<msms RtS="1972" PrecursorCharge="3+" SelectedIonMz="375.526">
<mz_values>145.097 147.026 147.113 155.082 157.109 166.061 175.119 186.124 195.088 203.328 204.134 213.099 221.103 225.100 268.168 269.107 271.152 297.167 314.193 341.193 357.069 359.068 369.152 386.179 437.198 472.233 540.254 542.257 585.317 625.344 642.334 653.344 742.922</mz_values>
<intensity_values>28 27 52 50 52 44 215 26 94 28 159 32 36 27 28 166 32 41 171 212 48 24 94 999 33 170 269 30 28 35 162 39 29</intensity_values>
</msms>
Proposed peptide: RGGDPGLMHGK, 99%
Modified residues: none | Intensity explained: 75% | Backbone bonds with an ion: 8 of 10 | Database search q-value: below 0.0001 | Protein: Retinol dehydrogenase 14 (RDH14, Q9HBH5) | Residues: 34-44
What each peak is:
386.18 → b4
540.25 → b6
341.19 → y3
472.23 → y4
269.11 → int MH
642.33 → y6
204.13 → y2
369.15 → b4-NH3
195.09 → int HG
147.11 → y1
155.08 → int PG
653.34 → b7
625.34 → a7
271.15 → b3
585.32 → y5
268.17 → int PGL
186.12 → y2-H2O

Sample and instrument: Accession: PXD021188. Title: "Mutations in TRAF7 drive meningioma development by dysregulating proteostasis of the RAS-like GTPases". This sample is of Homo sapiens origin. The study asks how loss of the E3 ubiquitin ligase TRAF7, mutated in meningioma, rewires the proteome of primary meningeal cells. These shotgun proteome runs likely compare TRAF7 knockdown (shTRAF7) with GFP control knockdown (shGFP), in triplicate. The sample: material: primary meningeal cells; extract: tryptic digest, total proteome. Protein cleavage by trypsin. Measurements were performed with Q Exactive HF as the instrument.